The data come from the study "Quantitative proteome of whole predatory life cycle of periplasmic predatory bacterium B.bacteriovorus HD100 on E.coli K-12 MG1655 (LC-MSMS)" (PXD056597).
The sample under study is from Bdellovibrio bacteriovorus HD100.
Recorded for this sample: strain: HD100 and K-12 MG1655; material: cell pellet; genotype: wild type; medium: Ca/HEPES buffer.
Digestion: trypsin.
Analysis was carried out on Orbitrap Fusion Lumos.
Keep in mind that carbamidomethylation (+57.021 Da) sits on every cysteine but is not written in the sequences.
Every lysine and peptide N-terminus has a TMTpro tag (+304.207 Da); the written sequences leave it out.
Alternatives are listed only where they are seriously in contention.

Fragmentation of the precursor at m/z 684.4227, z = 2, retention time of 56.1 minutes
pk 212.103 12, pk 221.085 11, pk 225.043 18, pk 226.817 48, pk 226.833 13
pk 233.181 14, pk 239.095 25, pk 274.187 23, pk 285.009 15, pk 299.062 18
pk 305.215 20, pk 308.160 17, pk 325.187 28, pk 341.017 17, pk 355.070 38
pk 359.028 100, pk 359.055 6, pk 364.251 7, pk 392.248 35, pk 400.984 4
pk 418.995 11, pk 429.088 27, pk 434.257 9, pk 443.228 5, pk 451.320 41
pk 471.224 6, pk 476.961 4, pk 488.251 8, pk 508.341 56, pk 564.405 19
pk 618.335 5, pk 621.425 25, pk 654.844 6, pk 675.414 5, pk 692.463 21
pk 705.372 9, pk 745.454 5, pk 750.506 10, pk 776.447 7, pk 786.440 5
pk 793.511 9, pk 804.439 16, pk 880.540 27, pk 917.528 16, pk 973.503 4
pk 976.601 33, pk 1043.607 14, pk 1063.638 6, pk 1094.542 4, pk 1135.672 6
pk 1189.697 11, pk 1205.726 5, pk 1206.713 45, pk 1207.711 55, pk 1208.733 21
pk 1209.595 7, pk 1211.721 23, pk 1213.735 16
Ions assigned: 451.320 y1 | 564.405 y2 | 750.506 y4 | 976.601 y6 | 392.248 b1 | 618.335 b3 | 705.372 b4 | 804.439 b5 | 917.528 b6 | 786.440 b5-H2O | 364.251 a1 | 776.447 a5 | 675.414 precursor-H2O++ | 305.215 whole tag
ID: SPESVLK - probable
Modified residues: only the fixed ones
Precursor mass error: -0.6 ppm
Explained intensity: 21%
Cleavages seen: 5 of 6
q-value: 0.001
Protein: Threonylcarbamoyl-AMP synthase (Bd0344, Q6MQW0)
Location: 245-251
Organism: Bdellovibrio bacteriovorus